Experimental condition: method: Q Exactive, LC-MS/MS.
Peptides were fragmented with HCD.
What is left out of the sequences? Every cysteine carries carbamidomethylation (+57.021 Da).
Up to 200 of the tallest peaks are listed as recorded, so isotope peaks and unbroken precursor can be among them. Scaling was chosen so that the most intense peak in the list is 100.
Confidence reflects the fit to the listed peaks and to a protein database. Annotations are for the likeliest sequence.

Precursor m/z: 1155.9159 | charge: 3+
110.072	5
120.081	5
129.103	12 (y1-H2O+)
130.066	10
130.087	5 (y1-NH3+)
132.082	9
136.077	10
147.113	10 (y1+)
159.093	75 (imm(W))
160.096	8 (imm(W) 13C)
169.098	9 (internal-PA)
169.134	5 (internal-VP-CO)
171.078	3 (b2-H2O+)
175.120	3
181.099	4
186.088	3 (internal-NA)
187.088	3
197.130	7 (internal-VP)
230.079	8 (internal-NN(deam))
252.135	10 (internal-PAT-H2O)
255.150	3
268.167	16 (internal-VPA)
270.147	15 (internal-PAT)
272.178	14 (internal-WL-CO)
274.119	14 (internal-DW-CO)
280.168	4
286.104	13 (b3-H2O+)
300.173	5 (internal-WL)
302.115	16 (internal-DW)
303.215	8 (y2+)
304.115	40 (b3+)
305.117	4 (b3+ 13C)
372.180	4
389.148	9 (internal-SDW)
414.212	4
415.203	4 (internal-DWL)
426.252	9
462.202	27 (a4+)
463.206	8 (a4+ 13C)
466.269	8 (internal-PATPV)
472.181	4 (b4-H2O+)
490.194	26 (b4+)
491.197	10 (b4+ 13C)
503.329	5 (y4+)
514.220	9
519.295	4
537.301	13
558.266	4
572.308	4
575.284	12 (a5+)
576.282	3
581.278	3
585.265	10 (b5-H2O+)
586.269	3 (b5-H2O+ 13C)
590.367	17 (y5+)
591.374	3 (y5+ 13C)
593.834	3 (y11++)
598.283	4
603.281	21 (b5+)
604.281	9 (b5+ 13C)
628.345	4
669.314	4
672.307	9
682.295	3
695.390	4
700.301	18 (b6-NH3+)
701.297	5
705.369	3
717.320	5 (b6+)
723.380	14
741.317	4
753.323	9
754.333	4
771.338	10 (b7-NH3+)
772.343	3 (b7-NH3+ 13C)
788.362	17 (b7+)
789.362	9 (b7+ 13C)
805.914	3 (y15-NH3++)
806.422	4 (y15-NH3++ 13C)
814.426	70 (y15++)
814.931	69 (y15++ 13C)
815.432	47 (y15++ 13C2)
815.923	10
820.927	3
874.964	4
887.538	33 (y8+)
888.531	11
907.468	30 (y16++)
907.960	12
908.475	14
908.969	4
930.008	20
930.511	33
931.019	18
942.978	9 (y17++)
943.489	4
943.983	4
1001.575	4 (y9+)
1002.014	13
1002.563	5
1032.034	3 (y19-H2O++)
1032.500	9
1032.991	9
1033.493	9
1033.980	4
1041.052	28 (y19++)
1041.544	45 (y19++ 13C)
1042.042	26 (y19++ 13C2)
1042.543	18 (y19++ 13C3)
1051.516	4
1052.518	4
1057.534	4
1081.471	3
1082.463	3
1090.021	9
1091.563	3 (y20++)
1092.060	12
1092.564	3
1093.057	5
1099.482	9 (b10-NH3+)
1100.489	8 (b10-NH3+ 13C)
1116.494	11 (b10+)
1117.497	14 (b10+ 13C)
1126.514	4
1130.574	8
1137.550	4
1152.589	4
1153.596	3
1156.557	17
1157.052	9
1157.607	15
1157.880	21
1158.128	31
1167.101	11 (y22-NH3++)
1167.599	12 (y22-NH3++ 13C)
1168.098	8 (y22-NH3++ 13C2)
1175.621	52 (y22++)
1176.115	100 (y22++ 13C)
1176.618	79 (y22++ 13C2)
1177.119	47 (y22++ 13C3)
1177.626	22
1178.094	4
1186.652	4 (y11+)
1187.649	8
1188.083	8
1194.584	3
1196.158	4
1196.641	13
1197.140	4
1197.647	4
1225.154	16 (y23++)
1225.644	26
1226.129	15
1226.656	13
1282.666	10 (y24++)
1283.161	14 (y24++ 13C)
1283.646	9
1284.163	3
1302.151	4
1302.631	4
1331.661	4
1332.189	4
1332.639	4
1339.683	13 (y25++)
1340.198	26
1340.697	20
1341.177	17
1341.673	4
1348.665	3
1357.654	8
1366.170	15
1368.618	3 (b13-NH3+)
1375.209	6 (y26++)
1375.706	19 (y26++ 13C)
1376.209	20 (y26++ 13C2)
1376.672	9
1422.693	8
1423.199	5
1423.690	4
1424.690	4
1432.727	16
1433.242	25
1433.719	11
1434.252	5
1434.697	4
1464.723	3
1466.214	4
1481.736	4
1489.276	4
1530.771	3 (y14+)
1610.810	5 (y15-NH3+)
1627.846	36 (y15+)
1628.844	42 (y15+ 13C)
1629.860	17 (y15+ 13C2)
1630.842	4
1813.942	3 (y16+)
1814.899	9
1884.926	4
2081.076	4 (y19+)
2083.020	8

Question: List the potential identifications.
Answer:
1) TSDWLNANN(deam)VPATPVAWPSQEGQNPSLSSIRK 90%
2) TSDWLNAN(deam)NVPATPVAWPSQEGQNPSLSSIRK 10%
Too few site-determining ions to place the modification firmly.

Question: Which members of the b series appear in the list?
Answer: b3, b4, b5, b6, b7 and b10.

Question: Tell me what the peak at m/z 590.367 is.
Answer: Assignment for m/z 590.367: y5+, i.e. the last 5 residues (SSIRK), charge 1+.

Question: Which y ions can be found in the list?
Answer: y1, y2, y4, y5, y8, y9, y11, y14, y15, y16, y17, y19, y20, y22, y23, y24, y25 and y26.

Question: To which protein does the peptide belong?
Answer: Carbamoyl-phosphate synthase [ammonia], mitochondrial (CPS1, P31327), residues 1394 to 1425.